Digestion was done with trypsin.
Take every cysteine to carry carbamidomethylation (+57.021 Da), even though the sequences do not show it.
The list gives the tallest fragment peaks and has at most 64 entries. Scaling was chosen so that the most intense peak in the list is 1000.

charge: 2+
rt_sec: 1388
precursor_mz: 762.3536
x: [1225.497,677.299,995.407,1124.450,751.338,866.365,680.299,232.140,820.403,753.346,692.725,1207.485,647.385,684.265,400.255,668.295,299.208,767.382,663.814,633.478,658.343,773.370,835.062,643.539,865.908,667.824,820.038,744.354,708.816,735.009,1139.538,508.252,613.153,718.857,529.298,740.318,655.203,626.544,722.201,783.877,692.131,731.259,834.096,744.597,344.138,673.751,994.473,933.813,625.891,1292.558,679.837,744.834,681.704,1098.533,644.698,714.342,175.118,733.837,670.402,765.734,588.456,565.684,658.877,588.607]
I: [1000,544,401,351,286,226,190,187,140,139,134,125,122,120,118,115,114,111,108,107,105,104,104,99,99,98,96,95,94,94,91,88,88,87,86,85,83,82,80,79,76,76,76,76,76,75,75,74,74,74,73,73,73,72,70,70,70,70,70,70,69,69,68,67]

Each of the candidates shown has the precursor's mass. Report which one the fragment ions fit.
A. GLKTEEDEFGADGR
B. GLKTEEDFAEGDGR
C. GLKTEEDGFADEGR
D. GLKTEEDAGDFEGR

Answer: D
Matches among the b and y ions: 15 for A, 15 for B, 15 for C and 17 for D.

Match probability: 99%
Peak identities: 175.118 = y1, 232.140 = y2, 299.208 = b3, 400.255 = b4, 508.252 = y4, 529.298 = b5, 658.343 = b6, 668.295 = y12-H2O++, 677.299 = y12++, 680.299 = y6, 733.837 = y13++, 751.338 = y7, 753.346 = p-H2O++, 773.370 = b7, 866.365 = y8, 995.407 = y9, 1124.450 = y10, 1207.485 = y11-H2O, 1225.497 = y11, 1292.558 = b12